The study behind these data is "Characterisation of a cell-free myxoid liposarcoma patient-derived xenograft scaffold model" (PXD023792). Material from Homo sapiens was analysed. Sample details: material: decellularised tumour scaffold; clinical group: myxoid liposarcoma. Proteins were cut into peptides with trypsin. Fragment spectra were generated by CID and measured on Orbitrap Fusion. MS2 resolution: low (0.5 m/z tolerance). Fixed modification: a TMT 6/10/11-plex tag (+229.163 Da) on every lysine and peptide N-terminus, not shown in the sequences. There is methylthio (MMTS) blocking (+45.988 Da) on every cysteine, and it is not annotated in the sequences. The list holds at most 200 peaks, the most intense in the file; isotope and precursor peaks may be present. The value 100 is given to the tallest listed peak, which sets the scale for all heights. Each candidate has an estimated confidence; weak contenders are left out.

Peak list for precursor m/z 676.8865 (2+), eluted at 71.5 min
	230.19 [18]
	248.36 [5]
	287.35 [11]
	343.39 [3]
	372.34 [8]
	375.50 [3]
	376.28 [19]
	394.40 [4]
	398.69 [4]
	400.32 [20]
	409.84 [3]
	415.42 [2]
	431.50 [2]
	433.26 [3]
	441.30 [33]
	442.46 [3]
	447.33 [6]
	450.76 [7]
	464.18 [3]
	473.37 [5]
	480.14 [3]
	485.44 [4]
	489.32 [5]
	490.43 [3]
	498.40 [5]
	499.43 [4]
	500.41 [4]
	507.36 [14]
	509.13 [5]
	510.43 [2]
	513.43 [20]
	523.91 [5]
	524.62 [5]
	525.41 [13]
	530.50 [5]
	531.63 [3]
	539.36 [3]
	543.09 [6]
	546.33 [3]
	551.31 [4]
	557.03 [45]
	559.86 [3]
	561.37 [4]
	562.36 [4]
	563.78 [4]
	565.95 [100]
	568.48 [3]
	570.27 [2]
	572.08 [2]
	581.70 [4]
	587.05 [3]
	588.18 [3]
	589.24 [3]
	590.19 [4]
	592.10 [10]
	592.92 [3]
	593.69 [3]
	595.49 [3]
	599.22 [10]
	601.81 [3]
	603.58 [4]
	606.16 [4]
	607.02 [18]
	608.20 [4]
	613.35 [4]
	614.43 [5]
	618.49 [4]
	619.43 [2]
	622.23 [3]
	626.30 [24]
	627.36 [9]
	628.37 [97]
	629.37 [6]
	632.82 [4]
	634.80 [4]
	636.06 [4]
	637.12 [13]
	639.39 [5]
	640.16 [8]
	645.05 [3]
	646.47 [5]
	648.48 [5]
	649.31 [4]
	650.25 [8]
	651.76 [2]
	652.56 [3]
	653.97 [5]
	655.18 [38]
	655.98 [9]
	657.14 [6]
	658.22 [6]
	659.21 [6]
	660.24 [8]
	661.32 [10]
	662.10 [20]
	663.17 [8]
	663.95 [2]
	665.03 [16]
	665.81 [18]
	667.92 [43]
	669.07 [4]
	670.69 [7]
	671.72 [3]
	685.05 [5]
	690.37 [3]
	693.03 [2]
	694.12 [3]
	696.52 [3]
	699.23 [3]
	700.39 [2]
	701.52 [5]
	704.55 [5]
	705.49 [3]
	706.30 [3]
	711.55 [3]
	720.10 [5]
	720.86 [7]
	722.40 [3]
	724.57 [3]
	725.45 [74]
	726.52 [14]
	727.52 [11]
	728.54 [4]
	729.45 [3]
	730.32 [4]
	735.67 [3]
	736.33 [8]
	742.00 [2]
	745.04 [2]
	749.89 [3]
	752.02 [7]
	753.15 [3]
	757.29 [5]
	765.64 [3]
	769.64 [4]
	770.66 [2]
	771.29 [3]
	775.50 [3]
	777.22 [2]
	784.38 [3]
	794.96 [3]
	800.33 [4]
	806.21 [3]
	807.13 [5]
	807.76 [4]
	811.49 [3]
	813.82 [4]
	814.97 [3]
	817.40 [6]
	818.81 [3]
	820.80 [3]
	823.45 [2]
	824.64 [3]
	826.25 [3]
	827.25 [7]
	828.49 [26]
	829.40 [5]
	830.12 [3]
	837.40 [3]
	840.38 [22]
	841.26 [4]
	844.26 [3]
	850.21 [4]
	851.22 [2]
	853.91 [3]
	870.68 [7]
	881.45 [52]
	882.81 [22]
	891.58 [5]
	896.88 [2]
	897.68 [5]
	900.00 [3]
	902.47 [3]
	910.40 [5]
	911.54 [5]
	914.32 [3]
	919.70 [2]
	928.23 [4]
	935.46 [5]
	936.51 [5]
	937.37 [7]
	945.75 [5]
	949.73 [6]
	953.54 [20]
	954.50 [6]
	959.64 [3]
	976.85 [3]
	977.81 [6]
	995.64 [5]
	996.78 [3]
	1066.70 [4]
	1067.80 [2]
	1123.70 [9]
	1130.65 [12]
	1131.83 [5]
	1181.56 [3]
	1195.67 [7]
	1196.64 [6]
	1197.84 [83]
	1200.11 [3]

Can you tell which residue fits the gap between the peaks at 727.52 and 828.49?
Peak-to-peak difference 100.97; matches threonine (T), residue mass 101.05.

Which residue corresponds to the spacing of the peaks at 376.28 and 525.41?
Spacing 149.13 -> cysteine (C) with methylthio (MMTS) blocking, residue mass 149.00.

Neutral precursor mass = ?
Mass (neutral) 1351.758 Da, computed as (m/z − 1.00728) × 2.

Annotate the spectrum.
- y(1) +K, 376.28
- y(2) +C, 525.41
- y(3) +T, 626.30
- y(4) +V, 725.45
- y(5) +D, 840.38
- y(6) +L, 953.54
- b(1) +G, 287.35
- b(2) +L, 400.32
- b(3) +L, 513.43
- b(4) +D, 628.37
- b(5) +V, 727.52
- b(6) +T, 828.49
- y(2)-18, 507.36
- a(2), 372.34
- precursor-18^2, 667.92
- y(3) 13C, 627.36
- b(4) 13C, 629.37
- y(4) 13C, 726.52
- b(5) 13C, 728.54
- b(6) 13C, 829.40
- y(5) 13C, 841.26
- y(6) 13C, 954.50

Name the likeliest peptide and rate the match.
GLLDVTCK
Est. probability: 99%
Could also be: none

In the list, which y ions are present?
y1, y2, y3, y4, y5 and y6.

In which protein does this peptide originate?
S-phase kinase-associated protein 1 (SKP1, P63208), residues 114 to 121.